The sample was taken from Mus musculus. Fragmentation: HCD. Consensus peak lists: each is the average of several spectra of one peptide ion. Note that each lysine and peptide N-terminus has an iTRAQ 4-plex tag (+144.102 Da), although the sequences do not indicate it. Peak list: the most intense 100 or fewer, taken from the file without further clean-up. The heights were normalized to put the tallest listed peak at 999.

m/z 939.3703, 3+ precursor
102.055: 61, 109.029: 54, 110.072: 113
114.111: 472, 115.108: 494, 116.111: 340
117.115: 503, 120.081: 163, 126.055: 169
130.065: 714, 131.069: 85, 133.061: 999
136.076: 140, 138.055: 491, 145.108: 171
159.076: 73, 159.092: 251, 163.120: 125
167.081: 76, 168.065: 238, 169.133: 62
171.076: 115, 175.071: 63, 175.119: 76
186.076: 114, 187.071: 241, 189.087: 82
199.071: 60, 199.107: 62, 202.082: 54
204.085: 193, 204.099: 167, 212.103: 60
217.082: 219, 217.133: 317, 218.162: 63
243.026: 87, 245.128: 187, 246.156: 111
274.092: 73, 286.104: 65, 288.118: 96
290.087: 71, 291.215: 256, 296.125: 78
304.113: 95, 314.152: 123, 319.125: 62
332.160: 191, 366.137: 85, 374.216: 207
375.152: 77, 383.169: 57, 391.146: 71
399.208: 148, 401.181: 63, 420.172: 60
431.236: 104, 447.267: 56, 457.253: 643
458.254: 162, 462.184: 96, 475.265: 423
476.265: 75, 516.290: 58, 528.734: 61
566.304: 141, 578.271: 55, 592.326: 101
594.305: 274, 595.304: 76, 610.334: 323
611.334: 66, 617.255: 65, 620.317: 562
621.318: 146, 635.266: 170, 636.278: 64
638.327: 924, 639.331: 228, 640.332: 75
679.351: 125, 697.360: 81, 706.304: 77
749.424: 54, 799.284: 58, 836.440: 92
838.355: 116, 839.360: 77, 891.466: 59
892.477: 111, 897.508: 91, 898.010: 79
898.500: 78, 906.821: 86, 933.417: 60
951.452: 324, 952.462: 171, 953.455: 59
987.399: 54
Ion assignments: 133.061 y1, 204.099 y2, 319.125 y3, 420.172 y4, 838.355 y8, 246.156 b1, 374.216 b2, 475.265 b3, 638.327 b4, 836.440 b6, 951.452 b7, 187.071 y2-NH3, 457.253 b3-H2O, 620.317 b4-H2O, 218.162 a1, 447.267 a3, 610.334 a4, 171.076 internal-ST-H2O, 175.071 internal-SS, 189.087 internal-ST, 199.071 internal-TD-H2O, 199.107 internal-PT, 202.082 internal-SN, 212.103 internal-NP, 217.082 internal-TD, 217.133 internal-PF-CO, 245.128 internal-PF, 286.104 internal-STD-H2O, 288.118 internal-TDA, 304.113 internal-STD, 314.152 internal-PFS-H2O, 332.160 internal-PFS, 375.152 internal-STDA, 391.146 internal-SSTD, 635.266 internal-PFSSTD, 102.055 imm. E, 120.081 imm. F, 136.076 imm. Y, 159.092 imm. W, 145.108 cleaved tag, 114.111 reporter, 115.108 reporter, 116.111 reporter, 117.115 reporter, 458.254 b3-H2O 13C, 476.265 b3 13C, 611.334 a4 13C, 621.318 b4-H2O 13C, 636.278 internal-PFSSTD 13C, 639.331 b4 13C, 640.332 b4 13C2, 839.360 y8 13C, 952.462 b7 13C, 953.455 b7 13C2
Leading candidate: TQTYPTDWS(ph)DDESNNPFSSTDAN (prob. 45%); alternatively TQTYPTDWSDDES(ph)NNPFSSTDAN (prob. 40%); alternatively TQTYPTDWSDDESNNPFS(ph)STDAN (prob. 10%)
Too few site-determining ions to place the modification firmly.